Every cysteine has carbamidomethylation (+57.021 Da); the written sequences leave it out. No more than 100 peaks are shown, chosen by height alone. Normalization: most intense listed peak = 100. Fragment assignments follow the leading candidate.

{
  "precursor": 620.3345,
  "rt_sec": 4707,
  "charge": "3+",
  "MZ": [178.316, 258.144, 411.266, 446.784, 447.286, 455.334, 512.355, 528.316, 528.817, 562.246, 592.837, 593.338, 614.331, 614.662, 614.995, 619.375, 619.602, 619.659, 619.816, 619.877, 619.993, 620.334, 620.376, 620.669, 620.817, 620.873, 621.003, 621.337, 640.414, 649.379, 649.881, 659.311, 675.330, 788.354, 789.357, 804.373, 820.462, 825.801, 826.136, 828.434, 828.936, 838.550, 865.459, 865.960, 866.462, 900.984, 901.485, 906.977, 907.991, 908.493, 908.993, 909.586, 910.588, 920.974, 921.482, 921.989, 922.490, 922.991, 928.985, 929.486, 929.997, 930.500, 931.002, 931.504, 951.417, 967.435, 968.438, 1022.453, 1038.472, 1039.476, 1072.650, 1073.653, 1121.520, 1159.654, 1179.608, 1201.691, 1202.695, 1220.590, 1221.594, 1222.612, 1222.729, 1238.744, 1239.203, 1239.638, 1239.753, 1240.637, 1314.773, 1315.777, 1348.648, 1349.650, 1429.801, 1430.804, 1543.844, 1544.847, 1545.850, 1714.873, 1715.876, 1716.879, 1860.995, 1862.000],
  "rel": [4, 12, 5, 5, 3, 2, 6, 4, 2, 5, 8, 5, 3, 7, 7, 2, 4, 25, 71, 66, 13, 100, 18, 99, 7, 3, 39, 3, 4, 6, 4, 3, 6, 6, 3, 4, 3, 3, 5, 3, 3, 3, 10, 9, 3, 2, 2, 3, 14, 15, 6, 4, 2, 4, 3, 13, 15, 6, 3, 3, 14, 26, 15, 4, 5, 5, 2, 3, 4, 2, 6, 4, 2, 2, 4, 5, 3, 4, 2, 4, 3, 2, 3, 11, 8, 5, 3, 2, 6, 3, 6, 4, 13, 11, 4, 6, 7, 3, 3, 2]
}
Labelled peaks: y5+ at 562.246 | y6+ at 675.330 | y7+ at 804.373 | y8+ at 967.435 | y9+ at 1038.472 | z6+ at 659.311 | z7+ at 788.354 | z8+ at 951.417 | z9+ at 1022.453 | z10+ at 1121.520 | z11+ at 1220.590 | z12+ at 1348.648 | z16+ at 1714.873 | b8++ at 411.266 | b9++ at 446.784 | b10++ at 528.316 | b11++ at 592.837 | b12++ at 649.379 | b15++ at 828.434 | c4+ at 455.334 | c5+ at 512.355 | c6+ at 640.414 | c8+ at 838.550 | c10+ at 1072.650 | c11+ at 1201.691 | c12+ at 1314.773 | c13+ at 1429.801 | c14+ at 1543.844 | c16++ at 865.459 | z7+H+ at 789.357 | z11+H+ at 1221.594 | z12+H+ at 1349.650 | z16+H+ at 1715.876 | prec-H2O+++ at 614.331 | prec-NH3+++ at 614.662 | prec+++ at 620.334 | prec++ at 929.997 | b9++ isotope at 447.286 | b10++ isotope at 528.817 | b11++ isotope at 593.338 | prec-NH3+++ isotope at 614.995 | prec+++ isotope at 620.669 | prec+++ 2nd isotope at 621.003 | prec+++ 3rd isotope at 621.337 | b12++ isotope at 649.881 | b15++ isotope at 828.936 | c16++ isotope at 865.960 | c16++ 2nd isotope at 866.462 | prec++ isotope at 930.500 | prec++ 2nd isotope at 931.002 | prec++ 3rd isotope at 931.504 | y8+ isotope at 968.438 | y9+ isotope at 1039.476 | c10+ isotope at 1073.653 | c11+ isotope at 1202.695 | c12+ isotope at 1315.777 | c13+ isotope at 1430.804 | c14+ isotope at 1544.847 | c14+ 2nd isotope at 1545.850 | z16+H+ isotope at 1716.879
Best hit: KIPVGQVVAYELDNEGK
P(correct): 0.99
PTMs: none; Elemental formula: C83H135N21O27; Precursor error: -1.1 ppm; Bonds covered: 14 of 16; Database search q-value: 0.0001; Neutral mass: 1857.982 Da

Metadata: Sample details: organism: Homo sapiens; method: Orbitrap Fusion Lumos, trypsin digest, EThcD. Protein digestion was performed with trypsin. The peptide ions were fragmented by EThcD.